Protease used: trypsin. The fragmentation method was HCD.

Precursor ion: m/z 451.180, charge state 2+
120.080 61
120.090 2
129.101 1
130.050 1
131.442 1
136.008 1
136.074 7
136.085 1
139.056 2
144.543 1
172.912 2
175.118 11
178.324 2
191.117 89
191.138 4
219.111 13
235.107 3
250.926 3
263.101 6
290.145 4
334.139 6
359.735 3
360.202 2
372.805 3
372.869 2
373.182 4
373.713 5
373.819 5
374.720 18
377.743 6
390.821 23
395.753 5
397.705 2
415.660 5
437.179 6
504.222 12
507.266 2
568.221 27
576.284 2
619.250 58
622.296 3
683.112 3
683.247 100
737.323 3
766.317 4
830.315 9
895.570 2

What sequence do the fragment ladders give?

Precursor m/z 451.180, charge 2+, neutral mass 900.345 Da.

Take water plus a proton (19.018) as the start and read the y series from the C-terminus:
y1 175.118: +156.100 = R
y2 290.145: +115.027 = D
y3 437.179: +147.034 = M(+15.99)
y4 568.221: +131.042 = M
y5 683.247: +115.026 = D
y6 830.315: +147.068 = F
Subtracting the last y ion from MH+: 71.04 = A

b fragments, read from the N-terminus, starting with one proton (1.007):
b2 219.111: +218.104 = possibly A + F (order not shown)
b3 334.139: +115.028 = D

AFDMM(+15.99)DR, calculated mass 900.347 Da, is the peptide that was matched.

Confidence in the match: confident
Interpreted peaks:
175.118  y1
290.145  y2
437.179  y3
568.221  y4
683.247  y5
830.315  y6
415.660  y6++
219.111  b2
334.139  b3
373.182  y3-CH4SO
504.222  y4-CH4SO
619.250  y5-CH4SO
766.317  y6-CH4SO
191.117  a2
235.107  internal FD-CO
263.101  internal FD
120.080  immonium F